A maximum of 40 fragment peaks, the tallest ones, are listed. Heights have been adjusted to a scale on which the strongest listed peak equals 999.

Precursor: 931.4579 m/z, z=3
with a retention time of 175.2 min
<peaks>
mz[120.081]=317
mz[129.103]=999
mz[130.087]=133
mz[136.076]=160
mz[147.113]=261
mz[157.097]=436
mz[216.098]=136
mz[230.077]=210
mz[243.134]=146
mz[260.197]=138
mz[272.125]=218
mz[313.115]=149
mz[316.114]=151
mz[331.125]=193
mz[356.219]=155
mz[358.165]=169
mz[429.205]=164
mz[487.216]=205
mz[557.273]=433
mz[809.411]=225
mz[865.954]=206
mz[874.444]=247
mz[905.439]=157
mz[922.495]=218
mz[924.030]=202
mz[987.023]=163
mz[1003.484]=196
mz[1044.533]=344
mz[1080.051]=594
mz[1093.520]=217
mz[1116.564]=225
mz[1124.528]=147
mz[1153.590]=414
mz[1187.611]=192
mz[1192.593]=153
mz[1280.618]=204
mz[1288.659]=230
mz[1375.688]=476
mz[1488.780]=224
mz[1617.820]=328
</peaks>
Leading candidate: GVDNTFADELIELSTALEH[Carbamidomethyl]QEYIK
Probability correct: 60%
Not ruled out: GVDNTFADELIELSTALEHQE[Carbamidomethyl]YIK (confidence 15%)
Interpreted peaks (best match):
129.10 → a2
1080.05 → y18²⁺
1375.69 → y11
157.10 → b2
1153.59 → y19²⁺
1044.53 → y17²⁺
1617.82 → y13
120.08 → immonium F
147.11 → y1
874.44 → y6
1288.66 → y10
1116.56 → y8
809.41 → y13²⁺
1488.78 → y12
922.50 → y15²⁺
272.13 → b3
230.08 → DN internal
865.95 → y14²⁺
487.22 → b5
1003.48 → y7
331.13 → DNT internal
1187.61 → y9
358.17 → DEL internal
987.02 → y16²⁺
136.08 → immonium Y
356.22 → ELI internal
316.11 → ADE internal
313.12 → DNT-H2O internal
243.13 → EL internal
260.20 → y2
216.10 → NT internal
130.09 → y1-NH3

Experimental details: Conditions of this sample: organism: Gallus gallus; fraction: high-pH fraction 7. For digestion, trypsin was used. Mass spectrometer: Q Exactive. Fragmentation method: HCD.